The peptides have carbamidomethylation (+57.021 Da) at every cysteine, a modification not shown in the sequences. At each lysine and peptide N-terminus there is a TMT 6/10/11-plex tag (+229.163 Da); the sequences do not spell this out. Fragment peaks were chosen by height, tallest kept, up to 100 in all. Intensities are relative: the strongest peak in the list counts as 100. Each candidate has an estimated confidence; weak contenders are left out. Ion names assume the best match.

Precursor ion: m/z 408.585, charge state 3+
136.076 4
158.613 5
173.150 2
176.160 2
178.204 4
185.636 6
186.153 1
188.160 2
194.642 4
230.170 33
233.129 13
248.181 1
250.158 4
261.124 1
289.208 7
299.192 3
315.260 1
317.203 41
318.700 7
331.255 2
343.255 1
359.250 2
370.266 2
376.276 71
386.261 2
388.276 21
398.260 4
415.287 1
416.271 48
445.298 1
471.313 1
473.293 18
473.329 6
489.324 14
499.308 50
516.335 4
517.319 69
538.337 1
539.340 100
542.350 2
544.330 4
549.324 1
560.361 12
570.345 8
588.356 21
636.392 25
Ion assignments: immonium Y = 136.076, intact tag = 230.170, PY-CO internal = 233.129, PY internal = 261.124, a1 = 289.208, b1 = 317.203, y3²⁺ = 318.700, y1-NH3 = 359.250, y1 = 376.276, a2 = 388.276, b2-H2O = 398.260, b2 = 416.271, a3 = 489.324, b3-H2O = 499.308, b3 = 517.319, y2 = 539.340, a4 = 560.361, b4-H2O = 570.345, b4 = 588.356, y3 = 636.392
Possible peptides:
#1 SVTAPYK [firm]
Elemental formula: C51[13C]8H96N10[15N]2O15
Monoisotopic mass: 1222.7327 Da
Neutral mass: 1222.733 Da

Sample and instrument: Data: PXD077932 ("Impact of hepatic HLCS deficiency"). Sample from Mus musculus. Digestion was done with trypsin. Spectra from Orbitrap Fusion Lumos, fragmentation method HCD.